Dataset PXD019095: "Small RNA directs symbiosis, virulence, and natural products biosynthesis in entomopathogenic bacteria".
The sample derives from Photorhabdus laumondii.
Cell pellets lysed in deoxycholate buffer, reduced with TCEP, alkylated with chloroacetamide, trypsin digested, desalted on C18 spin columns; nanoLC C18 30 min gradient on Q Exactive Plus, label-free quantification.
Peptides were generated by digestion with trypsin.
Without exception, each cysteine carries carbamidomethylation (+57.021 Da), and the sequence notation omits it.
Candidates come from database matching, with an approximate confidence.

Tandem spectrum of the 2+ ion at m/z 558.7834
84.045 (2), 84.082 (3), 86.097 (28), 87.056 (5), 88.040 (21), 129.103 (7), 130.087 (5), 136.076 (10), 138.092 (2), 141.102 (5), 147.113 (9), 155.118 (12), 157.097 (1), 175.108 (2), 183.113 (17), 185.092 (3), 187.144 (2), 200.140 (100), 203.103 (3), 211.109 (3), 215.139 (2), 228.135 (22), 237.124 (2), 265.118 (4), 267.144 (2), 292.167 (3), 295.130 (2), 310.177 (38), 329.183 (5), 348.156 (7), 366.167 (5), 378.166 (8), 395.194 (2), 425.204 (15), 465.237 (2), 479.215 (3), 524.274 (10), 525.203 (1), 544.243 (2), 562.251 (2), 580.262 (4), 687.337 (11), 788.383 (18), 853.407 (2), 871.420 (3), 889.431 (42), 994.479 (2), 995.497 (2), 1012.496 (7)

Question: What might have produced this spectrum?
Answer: NLTTYVDYK
Confidence in the match: 0.99

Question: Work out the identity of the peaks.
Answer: 84.08 Imm-K-NH3, 86.10 Imm-L/I, 87.06 a1, 88.04 Imm-D, 129.10 y1-H2O, 130.09 y1-NH3, 136.08 Imm-Y, 147.11 y1, 175.11 internal TT-CO, 185.09 internal TT-H2O, 187.14 internal LT-CO, 200.14 a2, 203.10 internal TT, 211.11 b2-NH3, 215.14 internal LT, 228.14 b2, 237.12 internal TY-CO, 265.12 internal TY, 292.17 y2-H2O, 310.18 y2, 329.18 b3, 348.16 internal TTY-H2O, 366.17 internal TTY, 378.17 internal YVD, 425.20 y3, 465.24 internal TTYV, 479.22 internal TYVD, 524.27 y4, 687.34 y5, 788.38 y6, 871.42 y7-H2O, 889.43 y7

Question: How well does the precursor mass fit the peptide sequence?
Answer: Referenced to the computed m/z of 558.7822, the error is +2.1 ppm.